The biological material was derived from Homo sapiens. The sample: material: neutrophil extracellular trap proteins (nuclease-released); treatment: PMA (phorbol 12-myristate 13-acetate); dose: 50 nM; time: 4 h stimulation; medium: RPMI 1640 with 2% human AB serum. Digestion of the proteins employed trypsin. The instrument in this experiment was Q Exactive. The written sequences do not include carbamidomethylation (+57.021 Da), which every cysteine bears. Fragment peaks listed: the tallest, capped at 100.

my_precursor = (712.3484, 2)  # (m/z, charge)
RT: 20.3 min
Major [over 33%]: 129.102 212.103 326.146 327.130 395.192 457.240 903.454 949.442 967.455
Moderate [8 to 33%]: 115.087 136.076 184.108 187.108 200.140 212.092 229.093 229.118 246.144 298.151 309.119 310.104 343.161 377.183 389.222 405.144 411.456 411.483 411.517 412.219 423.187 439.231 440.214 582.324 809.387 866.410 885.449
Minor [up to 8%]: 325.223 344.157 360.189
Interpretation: KLM[+15.9949]EQYGTPNNI
Match probability: 99%
Calculated monoisotopic mass: 1422.6813 Da; Precursor error: +0.7 ppm; Backbone bonds with an ion: 6 of 11; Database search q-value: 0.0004; Protein: Myeloperoxidase (MPO, P05164); Location: 629-640; Measured neutral mass: 1422.682 Da; Order not fixed by the main ion series: K1-M3, E4-Y6, N11-I12
Matched peaks:
Imm-Y: 136.076
y2-17: 229.118
y2: 246.144
b3-64: 325.223
int(PNN): 326.146
y3-17: 343.161
y3: 360.189
b3: 389.222
int(M[+15.9949]EQ): 405.144
y4-18: 439.231
y4-17: 440.214
y4: 457.240
b5-64: 582.324
b6: 809.387
b7: 866.410
b8-64: 903.454
b8-18: 949.442
b8: 967.455